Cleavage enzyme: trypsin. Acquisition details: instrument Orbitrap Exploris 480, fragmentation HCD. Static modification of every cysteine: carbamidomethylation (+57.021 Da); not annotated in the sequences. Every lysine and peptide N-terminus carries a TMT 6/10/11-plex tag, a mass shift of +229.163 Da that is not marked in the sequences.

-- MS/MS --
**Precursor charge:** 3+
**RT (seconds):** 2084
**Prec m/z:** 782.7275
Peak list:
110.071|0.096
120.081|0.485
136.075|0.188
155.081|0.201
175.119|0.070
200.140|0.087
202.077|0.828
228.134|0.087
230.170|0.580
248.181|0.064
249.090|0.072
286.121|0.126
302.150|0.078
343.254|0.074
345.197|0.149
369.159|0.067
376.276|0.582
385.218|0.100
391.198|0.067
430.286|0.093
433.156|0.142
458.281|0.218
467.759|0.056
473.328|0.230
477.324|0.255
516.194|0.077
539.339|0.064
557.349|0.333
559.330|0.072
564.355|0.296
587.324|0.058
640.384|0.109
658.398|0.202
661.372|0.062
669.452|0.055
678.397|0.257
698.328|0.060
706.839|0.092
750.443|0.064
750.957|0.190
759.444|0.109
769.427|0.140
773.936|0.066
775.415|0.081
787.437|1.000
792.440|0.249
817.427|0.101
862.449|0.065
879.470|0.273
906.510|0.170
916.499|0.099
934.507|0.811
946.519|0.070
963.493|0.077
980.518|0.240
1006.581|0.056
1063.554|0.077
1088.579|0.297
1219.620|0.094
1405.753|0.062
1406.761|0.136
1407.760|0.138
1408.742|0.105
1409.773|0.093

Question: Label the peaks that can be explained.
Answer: y1 +K (376.276), y2 +T (477.324), y3 +S (564.355), y4 +N (678.397), y5 +N (792.440), y6 +S (879.470), y7 +T (980.518), y11 2+ (706.839), b1 +D (345.197), b2 +I (458.281), b3 +V (557.349), b4 +T (658.398), b5 +E (787.437), b6 +F (934.507), b8 +PG (1088.579), b9 +M (1219.620), y4-NH3 (661.372), y5-NH3 (775.415), y6-NH3 (862.449), y7-NH3 (963.493), y8-CH4SO (1063.554), y11-NH3 2+ (698.328), b3-H2O (539.339), b4-H2O (640.384), b5-H2O (769.427), b6-H2O (916.499), a2 (430.286), a5 (759.444), a6 (906.510), int. PG (155.081), int. M(ox)T (249.090), int. PGM (286.121), int. FPG (302.150), int. PGMM(ox) (433.156), Imm-F (120.081), tag ion (230.170)

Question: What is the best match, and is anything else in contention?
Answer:
1. DIVTEFPGMM(ox)TSNNSTK (confidence 90%)
2. DIVTEFPGM(ox)MTSNNSTK (confidence 5%)
The peaks do not settle the modification site.